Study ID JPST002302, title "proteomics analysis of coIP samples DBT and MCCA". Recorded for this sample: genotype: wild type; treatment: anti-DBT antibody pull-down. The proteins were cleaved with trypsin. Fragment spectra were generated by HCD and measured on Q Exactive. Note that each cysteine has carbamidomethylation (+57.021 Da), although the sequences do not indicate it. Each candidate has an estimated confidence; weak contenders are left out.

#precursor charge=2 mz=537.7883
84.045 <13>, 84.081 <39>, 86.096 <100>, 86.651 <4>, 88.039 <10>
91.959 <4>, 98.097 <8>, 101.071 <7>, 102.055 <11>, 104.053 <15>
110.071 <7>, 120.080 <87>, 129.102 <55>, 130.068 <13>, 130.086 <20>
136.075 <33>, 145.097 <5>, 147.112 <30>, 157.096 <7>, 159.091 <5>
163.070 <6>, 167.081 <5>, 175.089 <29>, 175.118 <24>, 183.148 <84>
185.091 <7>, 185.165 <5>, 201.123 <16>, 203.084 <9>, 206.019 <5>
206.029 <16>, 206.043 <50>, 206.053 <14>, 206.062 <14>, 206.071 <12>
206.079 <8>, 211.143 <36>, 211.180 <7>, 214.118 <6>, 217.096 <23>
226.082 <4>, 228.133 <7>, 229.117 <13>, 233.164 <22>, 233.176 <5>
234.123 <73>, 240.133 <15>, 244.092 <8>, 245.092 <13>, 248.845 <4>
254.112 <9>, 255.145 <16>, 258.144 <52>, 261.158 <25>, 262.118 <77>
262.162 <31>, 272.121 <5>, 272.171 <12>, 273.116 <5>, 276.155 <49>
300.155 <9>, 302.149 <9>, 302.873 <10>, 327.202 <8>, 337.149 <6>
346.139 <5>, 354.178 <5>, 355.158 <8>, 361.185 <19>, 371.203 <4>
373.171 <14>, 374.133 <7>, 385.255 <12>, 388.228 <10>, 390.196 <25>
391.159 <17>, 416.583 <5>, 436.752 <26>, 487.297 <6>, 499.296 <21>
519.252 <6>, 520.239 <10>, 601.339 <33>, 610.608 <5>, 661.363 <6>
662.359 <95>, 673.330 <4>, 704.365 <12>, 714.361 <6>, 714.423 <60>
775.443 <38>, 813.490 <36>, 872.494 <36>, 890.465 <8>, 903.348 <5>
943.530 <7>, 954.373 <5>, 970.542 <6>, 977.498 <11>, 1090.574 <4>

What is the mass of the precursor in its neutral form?
1073.562 Da = 2 × (m/z − 1.00728).

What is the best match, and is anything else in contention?
MAPLYNLPR (very strong, 99%)

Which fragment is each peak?
L/I immonium = 86.096, M immonium = 104.053, Y immonium = 136.075, a2 = 175.089, y1 = 175.118, b2 = 203.084, y2-NH3 = 255.145, y2 = 272.171, y3 = 385.255, y6 2+ = 388.228, y7 2+ = 436.752, y4 = 499.296, y5 = 662.359, y6 = 775.443, y7 = 872.494, y8 = 943.530
Probably mixed in: NFVINVVNR, charge 2, m/z 537.81; its peaks: b2 = 262.118, b3 = 361.185, y4 = 487.297, y5 = 601.339, y6 = 714.423, y7 = 813.490